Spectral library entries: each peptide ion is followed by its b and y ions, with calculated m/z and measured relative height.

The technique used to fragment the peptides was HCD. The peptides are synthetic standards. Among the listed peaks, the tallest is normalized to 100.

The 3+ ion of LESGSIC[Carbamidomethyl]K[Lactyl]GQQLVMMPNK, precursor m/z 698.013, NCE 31
147.113 100 y1
243.134 13 b2
261.156 2 y2
330.166 2 b3
358.208 33 y3
360.183 4 y6++
387.187 2 b4
474.219 2 b5
489.249 8 y4
502.740 2 b9++
587.304 5 b6
620.289 11 y5
630.798 2 b11++
719.358 9 y6
736.874 2 b13++
832.442 6 y7
960.501 1 y8
1004.472 4 b9
1145.581 5 y10
1345.697 1 y11

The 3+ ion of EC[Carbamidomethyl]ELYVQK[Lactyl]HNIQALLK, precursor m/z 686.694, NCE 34
147.113 89 y1
187.144 9 y3++
260.197 79 y2
373.281 24 y3
419.123 92 b3
444.318 36 y4
468.785 23 y8++
532.207 30 b4
568.843 38 y9++
572.377 31 y5
632.872 27 y10++
682.406 92 y11++
685.461 22 y6
763.938 94 y12++
799.504 57 y7
820.480 43 y13++
885.001 24 y14++
936.562 100 y8
1136.679 54 y9
1264.737 37 y10
1363.806 14 y11
1526.869 4 y12

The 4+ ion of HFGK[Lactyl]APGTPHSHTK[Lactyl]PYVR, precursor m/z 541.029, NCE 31
175.119 36 y1
267.655 3 y4++
271.640 33 b4++
274.187 4 y2
285.135 22 b2
307.158 8 b5++
342.156 4 b3
355.685 9 b6++
384.195 16 b7++
418.237 3 y6++
431.895 6 y10+++
434.719 4 b8++
437.251 3 y3
483.246 9 b9++
486.767 9 y7++
516.935 46 y13+++
534.303 59 y4
540.615 100 y14+++
542.272 43 b4
543.271 16 b14+++
598.812 16 y9++
613.309 59 b5
626.327 11 y16+++
629.976 3 b16+++
647.339 74 y10++
663.821 2 b12++
697.862 5 y11++
714.344 13 b13++
726.373 25 y12++
734.420 11 y5
767.383 22 b7
774.900 37 y13++
810.418 13 y14++
835.467 14 y6
972.526 12 y7
1059.558 11 y8

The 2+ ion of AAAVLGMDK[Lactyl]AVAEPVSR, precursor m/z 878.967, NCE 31
143.081 23 b2
175.119 100 y1
214.119 65 b3
262.151 82 y2
313.187 76 b4
361.219 2 y3
458.272 42 y4
483.293 19 b6
514.790 2 y9++
572.304 13 y10++
587.315 18 y5
650.334 2 b13++
658.352 26 y6
722.877 14 y13++
729.360 16 b8
748.395 1 b15++
757.420 41 y7
828.457 29 y8
929.476 1 b9
1000.513 5 b10
1028.573 18 y9
1143.600 30 y10
1170.619 11 b12
1274.641 9 y11
1331.662 61 y12
1444.746 21 y13
1582.815 5 b16

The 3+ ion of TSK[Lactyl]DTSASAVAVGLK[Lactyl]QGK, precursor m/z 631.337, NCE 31
147.113 52 y1
189.087 17 b2
204.134 21 y2
266.658 3 y4++
303.142 5 b5++
323.200 14 y5++
332.193 11 y3
351.711 5 y6++
389.203 4 b3
401.245 14 y7++
425.693 12 b8++
461.212 8 b9++
486.298 2 y9++
532.309 52 y4
565.332 2 y11++
595.799 2 b12++
605.278 7 b5
645.393 16 y5
692.310 8 b6
702.414 100 y6
752.404 3 y15++
801.483 31 y7
850.379 4 b8
852.462 2 y16++
872.520 19 y8
921.416 22 b9
971.588 7 y9
1020.484 4 b10
1042.625 1 y10
1091.521 6 b11
1129.658 1 y11

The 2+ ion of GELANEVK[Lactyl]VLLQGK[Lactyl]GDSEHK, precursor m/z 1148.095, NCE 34
147.113 16 y1
187.071 14 b2
284.172 23 y2
300.155 34 b3
371.193 10 b4
500.246 29 y4
614.278 14 b6
615.273 9 y5
642.333 5 y11++
672.295 43 y6
713.346 14 b7
872.411 15 y7
913.463 18 b8
929.432 92 y8
1012.531 11 b9
1057.491 25 y9
1125.615 6 b10
1170.575 76 y10
1283.659 100 y11
1382.727 70 y12
1582.844 68 y13
1681.912 29 y14
1810.954 6 y15
1924.997 5 y16

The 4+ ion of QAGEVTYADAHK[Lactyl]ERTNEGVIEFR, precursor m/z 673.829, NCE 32
175.119 46 y1
200.103 25 b2
226.119 9 y3++
257.124 5 b3
282.661 1 y4++
322.187 83 y2
451.230 9 y3
482.248 6 y8++
485.235 5 b5
532.772 3 y9++
562.957 16 y13+++
564.314 20 y4
572.257 8 b11++
586.636 19 y14+++
610.823 11 y10++
624.978 15 y15+++
648.657 18 y16+++
663.382 3 y5
675.344 29 y11++
703.012 49 y17+++
720.404 15 y6
736.694 100 y18+++
749.346 6 b7
769.717 21 y19+++
775.402 52 y12++
831.738 28 y21+++
843.932 49 y13++
849.446 3 y7
855.417 8 y22+++
865.411 2 b15++
879.450 39 y14++
936.964 55 y15++
963.489 5 y8
972.482 90 y16++
986.953 3 b17++
1054.014 41 y17++
1064.537 8 y9
1104.538 24 y18++
1154.072 4 y19++

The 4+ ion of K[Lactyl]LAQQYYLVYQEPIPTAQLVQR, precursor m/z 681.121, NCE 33
175.119 17 y1
303.178 6 y2
314.207 5 b2
385.245 4 b3
402.246 11 y3
402.716 3 b6++
456.767 30 y8++
484.248 8 b7++
513.303 6 b4
513.309 6 y9++
515.330 8 y4
540.790 6 b8++
590.324 3 b9++
626.356 2 y11++
641.362 16 b5
643.389 9 y5
714.426 19 y6
771.917 2 y13++
804.425 23 b6
815.473 16 y7
912.526 100 y8
967.488 13 b7
1080.572 9 b8
1122.663 40 y10
1179.641 6 b9
1251.706 4 y11

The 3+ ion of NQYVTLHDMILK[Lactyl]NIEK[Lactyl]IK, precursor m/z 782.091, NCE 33
147.113 97 y1
243.109 97 b2
260.197 34 y2
406.172 40 b3
460.313 60 y3
486.233 27 b8++
589.356 71 y4
702.440 33 y5
813.450 20 y12++
816.483 100 y6
1016.599 48 y7
1102.499 35 b9
1129.683 36 y8
1215.583 22 b10